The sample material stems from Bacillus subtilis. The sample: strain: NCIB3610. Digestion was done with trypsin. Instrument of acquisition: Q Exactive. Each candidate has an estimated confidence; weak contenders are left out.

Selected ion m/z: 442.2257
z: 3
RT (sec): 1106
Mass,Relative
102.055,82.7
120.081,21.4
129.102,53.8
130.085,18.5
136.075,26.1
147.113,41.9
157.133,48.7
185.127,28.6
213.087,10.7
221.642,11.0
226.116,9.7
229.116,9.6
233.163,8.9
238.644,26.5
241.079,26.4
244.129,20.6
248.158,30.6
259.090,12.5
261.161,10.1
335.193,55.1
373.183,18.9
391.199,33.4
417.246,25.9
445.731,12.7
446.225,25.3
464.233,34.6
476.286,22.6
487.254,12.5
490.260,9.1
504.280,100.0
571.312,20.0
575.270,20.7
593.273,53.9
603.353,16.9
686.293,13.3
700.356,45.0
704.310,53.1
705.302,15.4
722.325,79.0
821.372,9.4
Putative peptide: DKFIVEEESTK
Chance of being right: 99%
Lower-ranked matches: none close
Modifications: none
Formula: C58H93N13O22
Calculated mass: 1323.6558 Da
Share of listed intensity explained: 73%
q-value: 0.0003
From protein: Phosphoenolpyruvate carboxykinase (ATP) (pckA, P54418)
Protein positions: 60-70
Taxon: Bacillus subtilis
Observed mass: 1323.655 Da
Fragment annotation: 102.055 [imm. E] | 120.081 [imm. F] | 129.102 [y1-H2O] | 130.085 [y1-NH3] | 147.113 [y1] | 226.116 [b2-H2O] | 229.116 [internal VE] | 233.163 [internal FI-CO] | 244.129 [b2] | 248.158 [y2] | 259.090 [internal EE] | 261.161 [internal FI] | 335.193 [y3] | 373.183 [b3-H2O] | 391.199 [b3] | 446.225 [y4-H2O] | 464.233 [y4] | 476.286 [a4] | 487.254 [b4-NH3] | 504.280 [b4] | 575.270 [y5-H2O] | 593.273 [y5] | 603.353 [b5] | 704.310 [y6-H2O] | 705.302 [y6-NH3] | 722.325 [y6]